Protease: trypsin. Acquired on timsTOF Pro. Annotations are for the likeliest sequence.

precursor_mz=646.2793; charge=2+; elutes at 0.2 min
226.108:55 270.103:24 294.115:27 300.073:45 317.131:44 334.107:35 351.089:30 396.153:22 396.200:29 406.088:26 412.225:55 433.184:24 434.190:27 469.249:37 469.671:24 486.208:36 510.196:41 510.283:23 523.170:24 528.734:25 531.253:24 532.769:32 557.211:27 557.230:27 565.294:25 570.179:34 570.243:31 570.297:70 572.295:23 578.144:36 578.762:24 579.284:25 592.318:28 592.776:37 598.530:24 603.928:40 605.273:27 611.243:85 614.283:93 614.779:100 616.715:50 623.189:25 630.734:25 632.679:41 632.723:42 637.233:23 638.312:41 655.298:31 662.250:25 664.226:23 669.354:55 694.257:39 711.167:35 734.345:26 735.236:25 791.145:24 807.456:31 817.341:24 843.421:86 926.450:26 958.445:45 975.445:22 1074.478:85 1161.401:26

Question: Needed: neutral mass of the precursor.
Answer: That works out to 1290.544 Da: (m/z − 1.00728) × 2.

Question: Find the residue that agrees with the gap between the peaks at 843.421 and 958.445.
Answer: Between the peaks lies a gap of 115.024, matching aspartate (D), for which the residue mass is 115.027.

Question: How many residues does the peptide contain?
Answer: The peptide is 12 residues long.

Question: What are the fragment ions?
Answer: b3-CH4SO (270.103); b3 (334.107); y3 (412.225); y4 (469.249); y10-NH3++ (528.734); y5 (570.297); b6 (623.189); y6 (669.354); y8 (843.421); y9 (958.445)

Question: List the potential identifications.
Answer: AM[Oxidation]DDSSVTGHQK (high)

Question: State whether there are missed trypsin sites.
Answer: Count: 0.